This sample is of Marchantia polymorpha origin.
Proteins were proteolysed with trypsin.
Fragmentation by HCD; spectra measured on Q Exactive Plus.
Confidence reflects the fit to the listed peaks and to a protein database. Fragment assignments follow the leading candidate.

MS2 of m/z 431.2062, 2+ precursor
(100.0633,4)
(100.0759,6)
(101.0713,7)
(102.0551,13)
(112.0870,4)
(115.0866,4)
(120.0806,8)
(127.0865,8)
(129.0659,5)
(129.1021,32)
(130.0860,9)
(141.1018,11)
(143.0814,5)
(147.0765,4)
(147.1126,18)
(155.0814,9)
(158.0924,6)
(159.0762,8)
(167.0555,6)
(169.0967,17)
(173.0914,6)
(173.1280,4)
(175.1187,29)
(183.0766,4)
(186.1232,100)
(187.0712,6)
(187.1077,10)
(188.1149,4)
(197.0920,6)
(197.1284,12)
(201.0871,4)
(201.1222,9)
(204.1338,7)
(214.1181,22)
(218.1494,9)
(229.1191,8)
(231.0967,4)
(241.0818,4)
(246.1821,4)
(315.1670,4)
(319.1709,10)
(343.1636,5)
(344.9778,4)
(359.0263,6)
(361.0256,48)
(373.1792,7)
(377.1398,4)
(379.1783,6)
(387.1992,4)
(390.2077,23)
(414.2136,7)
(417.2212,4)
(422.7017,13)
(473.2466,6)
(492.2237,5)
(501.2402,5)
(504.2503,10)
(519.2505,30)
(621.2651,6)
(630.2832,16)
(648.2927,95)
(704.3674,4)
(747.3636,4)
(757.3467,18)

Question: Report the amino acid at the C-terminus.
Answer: Arginine, i.e. R.

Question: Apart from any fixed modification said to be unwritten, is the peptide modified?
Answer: No reportable modification.

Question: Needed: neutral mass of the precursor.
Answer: The neutral mass is 860.398 Da, from (m/z − 1.00728) × 2.

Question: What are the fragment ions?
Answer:
175.1187  y1
319.1709  y3
390.2077  y4
519.2505  y5
648.2927  y6
747.3636  y7
214.1181  b2
343.1636  b3
158.0924  y1-NH3
373.1792  y4-NH3
501.2402  y5-H2O
630.2832  y6-H2O
197.0920  b2-NH3
186.1232  a2
315.1670  a3
101.0713  internal-AG-CO
129.0659  internal-AG
173.0914  internal-EA-CO
183.0766  internal-EA-H2O
201.0871  internal-EA
201.1222  internal-VE-CO
229.1191  internal-VE
102.0551  immonium E
112.0870  immonium R-NH3

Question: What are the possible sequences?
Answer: NVEEAGSR [99%]

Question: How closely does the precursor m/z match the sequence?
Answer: Error -1.1 ppm vs. calculated m/z 431.2067.

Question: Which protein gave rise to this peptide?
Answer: Uncharacterized protein (Mp_4g15740, A0AAF6BAA5), residues 165 to 172 (not unique: other genes encoding it, 1).

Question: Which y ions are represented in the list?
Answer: y1, y3, y4, y5, y6 and y7.

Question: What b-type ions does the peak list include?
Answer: b2 and b3.